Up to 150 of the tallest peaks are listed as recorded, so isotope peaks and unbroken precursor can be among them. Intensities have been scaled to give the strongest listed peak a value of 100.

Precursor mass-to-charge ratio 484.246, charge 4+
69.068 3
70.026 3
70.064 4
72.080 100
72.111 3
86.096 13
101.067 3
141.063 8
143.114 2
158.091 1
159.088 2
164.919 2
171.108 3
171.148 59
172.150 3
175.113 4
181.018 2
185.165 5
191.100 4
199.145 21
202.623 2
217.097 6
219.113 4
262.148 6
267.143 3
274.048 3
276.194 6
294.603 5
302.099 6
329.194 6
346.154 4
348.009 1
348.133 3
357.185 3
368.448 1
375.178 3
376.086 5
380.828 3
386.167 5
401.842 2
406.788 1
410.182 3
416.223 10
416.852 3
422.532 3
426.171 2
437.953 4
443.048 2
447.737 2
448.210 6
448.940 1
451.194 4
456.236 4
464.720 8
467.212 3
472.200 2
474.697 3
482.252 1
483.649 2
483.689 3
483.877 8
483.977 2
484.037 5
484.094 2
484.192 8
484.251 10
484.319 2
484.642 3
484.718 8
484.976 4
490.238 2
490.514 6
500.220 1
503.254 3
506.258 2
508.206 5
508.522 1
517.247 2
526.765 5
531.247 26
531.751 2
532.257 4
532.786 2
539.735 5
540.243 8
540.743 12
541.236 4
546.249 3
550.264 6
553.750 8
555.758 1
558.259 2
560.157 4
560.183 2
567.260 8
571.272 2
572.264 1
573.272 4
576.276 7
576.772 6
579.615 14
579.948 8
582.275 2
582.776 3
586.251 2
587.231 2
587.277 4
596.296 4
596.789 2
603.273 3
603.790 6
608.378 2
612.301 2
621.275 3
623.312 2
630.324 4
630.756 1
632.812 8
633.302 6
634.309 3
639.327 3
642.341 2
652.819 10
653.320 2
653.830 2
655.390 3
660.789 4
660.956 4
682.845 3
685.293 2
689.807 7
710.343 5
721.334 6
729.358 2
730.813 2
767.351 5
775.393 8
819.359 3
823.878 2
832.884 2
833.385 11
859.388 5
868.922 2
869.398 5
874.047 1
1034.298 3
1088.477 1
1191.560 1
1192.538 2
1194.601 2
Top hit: VVADADVLAADLLVDGPSR + a calcium ion in place of two protons (+37.947 Da) (site open) [strong]
Protein's organism: Haloferax mediterranei; Measured neutral mass: 1932.955 Da
Peaks accounted for: 262.15: y2, 416.22: y4, 531.25: y5, 630.32: y6, 540.74: y10^2, 576.28: y11^2, 632.81: y12^2, 775.39: y15^2, 832.88: y16^2, 199.15: b2, 456.24: b5, 571.27: b6, 1191.56: b12, 158.09: y1-NH3, 612.30: y6-H2O, 567.26: y11-H2O^2, 823.88: y16-H2O^2, 859.39: y17-H2O^2, 171.15: a2, 302.10: int(DAD), 70.06: imm(P), 72.08: imm(V), 86.10: imm(L/I), 172.15: a2 iso1, 576.77: y11^2 iso1

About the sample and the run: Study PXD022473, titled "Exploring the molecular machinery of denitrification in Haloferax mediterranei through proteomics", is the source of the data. organism=Haloferax mediterranei ATCC 33500. Recorded for this sample: strain: R-4 (ATCC 33500); material: membrane fraction (detergent micelles); genotype: wild type; treatment: anaerobic with 50 mM nitrate (denitrifying); time: 6 days anaerobic incubation; medium: 20% salt water with 0.5% yeast extract; extract: Triton X-100 solubilised membrane proteins; method: reversed-phase peptide LC, positive ESI QTOF, Auto MS/MS. enzyme=trypsin. Fragmentation: CID.